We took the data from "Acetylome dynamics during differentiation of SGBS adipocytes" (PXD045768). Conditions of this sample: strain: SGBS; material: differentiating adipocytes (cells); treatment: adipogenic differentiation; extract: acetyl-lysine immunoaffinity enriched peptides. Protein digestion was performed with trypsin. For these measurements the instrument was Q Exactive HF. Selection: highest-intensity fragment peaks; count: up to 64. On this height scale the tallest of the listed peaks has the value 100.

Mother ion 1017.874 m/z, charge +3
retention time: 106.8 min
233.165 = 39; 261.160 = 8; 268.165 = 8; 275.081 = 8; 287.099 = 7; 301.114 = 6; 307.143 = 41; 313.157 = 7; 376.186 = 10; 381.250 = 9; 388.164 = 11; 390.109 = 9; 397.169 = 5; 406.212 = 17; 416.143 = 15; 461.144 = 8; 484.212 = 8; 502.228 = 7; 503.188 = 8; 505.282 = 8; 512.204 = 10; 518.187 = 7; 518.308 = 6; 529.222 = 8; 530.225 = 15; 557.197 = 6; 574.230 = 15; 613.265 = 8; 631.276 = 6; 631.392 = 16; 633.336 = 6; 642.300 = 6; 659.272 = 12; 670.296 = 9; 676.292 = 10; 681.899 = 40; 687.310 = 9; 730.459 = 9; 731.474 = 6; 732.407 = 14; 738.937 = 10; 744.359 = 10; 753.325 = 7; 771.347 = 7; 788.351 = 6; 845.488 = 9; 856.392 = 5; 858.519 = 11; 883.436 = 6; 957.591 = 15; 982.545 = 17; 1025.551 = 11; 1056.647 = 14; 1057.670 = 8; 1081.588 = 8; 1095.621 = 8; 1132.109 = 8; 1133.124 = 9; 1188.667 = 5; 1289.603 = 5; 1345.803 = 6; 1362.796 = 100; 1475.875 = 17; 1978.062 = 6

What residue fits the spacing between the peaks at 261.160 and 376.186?
That is a gap of 115.026, so it matches aspartate (D) (residue mass 115.027).

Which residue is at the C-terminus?
Lysine, symbol K.

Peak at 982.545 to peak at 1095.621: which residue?
Here the gap is 113.076, a match for leucine or isoleucine (L/I) with its residue mass of 113.084.

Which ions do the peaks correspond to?
y2 307.143; y3 406.212; y4 505.282; y5 633.336; y6 732.407; y7 845.488; y8 982.545; y9 1095.621; y11 1362.796; y11^2 681.899; y12 1475.875; y16 1978.062; y18^2 1081.588; y19^2 1132.109; y20^2 1188.667; b2 261.160; b3 376.186; b6 676.292; b5-NH3 530.225; b6-NH3 659.272; a2 233.165; internal PK[Acetyl] 268.165; internal C[Carbamidomethyl]N 275.081; internal DGN 287.099; internal GNE 301.114; internal LPK[Acetyl] 381.250; internal C[Carbamidomethyl]NL 388.164; internal DC[Carbamidomethyl]N 390.109; internal DGNE 416.143; internal ADC[Carbamidomethyl]N 461.144; internal DC[Carbamidomethyl]NL 503.188; internal PK[Acetyl]LH 518.308; internal PK[Acetyl]LHI 631.392; internal PK[Acetyl]LHIV 730.459

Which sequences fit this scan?
  FLDGNELTLADC[Carbamidomethyl]NLLPK[Acetyl]LHIVQVVC[Carbamidomethyl]K (99%)